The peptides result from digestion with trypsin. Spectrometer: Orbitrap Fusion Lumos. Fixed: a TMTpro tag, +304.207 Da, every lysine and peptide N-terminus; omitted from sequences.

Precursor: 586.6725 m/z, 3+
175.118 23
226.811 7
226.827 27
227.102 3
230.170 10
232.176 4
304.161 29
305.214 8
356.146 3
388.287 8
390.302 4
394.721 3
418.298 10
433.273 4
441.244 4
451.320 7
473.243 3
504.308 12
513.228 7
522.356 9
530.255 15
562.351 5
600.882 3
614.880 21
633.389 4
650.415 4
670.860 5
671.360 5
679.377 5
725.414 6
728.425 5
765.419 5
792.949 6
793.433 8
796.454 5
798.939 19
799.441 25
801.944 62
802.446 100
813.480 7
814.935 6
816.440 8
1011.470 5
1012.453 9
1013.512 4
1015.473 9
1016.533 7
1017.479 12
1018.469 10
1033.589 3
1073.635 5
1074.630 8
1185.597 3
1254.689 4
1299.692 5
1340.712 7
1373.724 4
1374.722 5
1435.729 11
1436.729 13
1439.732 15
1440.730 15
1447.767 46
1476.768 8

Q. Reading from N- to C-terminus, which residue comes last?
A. R = arginine.

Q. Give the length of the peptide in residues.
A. 10 amino acid residues.

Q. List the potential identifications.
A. LSGYAKPEER
Probability correct: 99%

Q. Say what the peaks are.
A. 175.118: y1, 304.161: y2, 305.214: tag ion, 390.302: a1, 418.298: b1, 513.228: y4-NH3, 530.255: y4, 562.351: b3, 614.880: b6++, 670.860: y9++, 671.360: y9++ isotope, 725.414: b4, 796.454: b5, 1033.589: y6, 1340.712: y9

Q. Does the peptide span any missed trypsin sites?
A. None present.

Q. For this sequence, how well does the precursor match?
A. With a calculated m/z of 586.6729, the error comes to -0.7 ppm.

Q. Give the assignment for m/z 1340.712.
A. m/z 1340.712 = y9; the last 9 residues (SGYAKPEER), charge 1+.